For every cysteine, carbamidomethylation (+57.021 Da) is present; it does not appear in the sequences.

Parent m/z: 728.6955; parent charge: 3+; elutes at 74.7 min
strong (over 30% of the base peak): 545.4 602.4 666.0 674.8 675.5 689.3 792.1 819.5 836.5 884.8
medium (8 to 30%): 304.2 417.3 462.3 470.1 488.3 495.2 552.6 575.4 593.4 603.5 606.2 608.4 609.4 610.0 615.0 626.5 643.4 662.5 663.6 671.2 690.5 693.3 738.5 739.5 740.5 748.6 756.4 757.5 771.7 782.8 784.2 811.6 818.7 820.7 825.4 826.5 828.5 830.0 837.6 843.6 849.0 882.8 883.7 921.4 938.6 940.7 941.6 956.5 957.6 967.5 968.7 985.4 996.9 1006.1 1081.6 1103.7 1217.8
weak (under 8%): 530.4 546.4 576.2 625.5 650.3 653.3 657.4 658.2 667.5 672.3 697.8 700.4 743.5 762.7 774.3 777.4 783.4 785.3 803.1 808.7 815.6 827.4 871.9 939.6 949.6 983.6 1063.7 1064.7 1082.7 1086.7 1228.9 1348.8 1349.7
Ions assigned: 304.2: y2+ | 417.3: y3+ | 488.3: y4+ | 545.4: y5+ | 602.4: y6+ | 689.3: y7+ | 836.5: y8+ | 967.5: y9+ | 1081.6: y10+ | 615.0: y11++ | 771.7: y14++ | 530.4: b5+ | 643.4: b6+ | 756.4: b7+ | 843.6: b8+ | 956.5: b9+ | 1103.7: b10+ | 552.6: b10++ | 1217.8: b11+ | 1348.8: b12+ | 674.8: b12++ | 748.6: b13++ | 792.1: b14++ | 849.0: b16++ | 884.8: b17++ | 738.5: b7-H2O+ | 938.6: b9-H2O+ | 666.0: b12-H2O++ | 811.6: b15-H2O++ | 739.5: b13-H2O++ or b7-NH3+ | 546.4: y5+ iso1 | 603.5: y6+ iso1 | 690.5: y7+ iso1 | 757.5: b7+ iso1 | 837.6: y8+ iso1 | 939.6: b9-H2O+ iso1 | 957.6: b9+ iso1 | 1082.7: y10+ iso1
ID: QNEGTILSLFNMFSGGALER
Confidence: very strong
Modified residues: none
Molecular formula: C95H150N26O31S
Calculated mass: 2183.0681 Da
Share of listed intensity explained: 61%
Backbone bonds with an ion: 14 of 19
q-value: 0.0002
Measured neutral mass: 2183.065 Da
Order not fixed by the main ion series: Q1-T5, E19-R20

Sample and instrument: Digestion enzyme: trypsin. Fragment masses are of low resolution, good to about 0.5 m/z.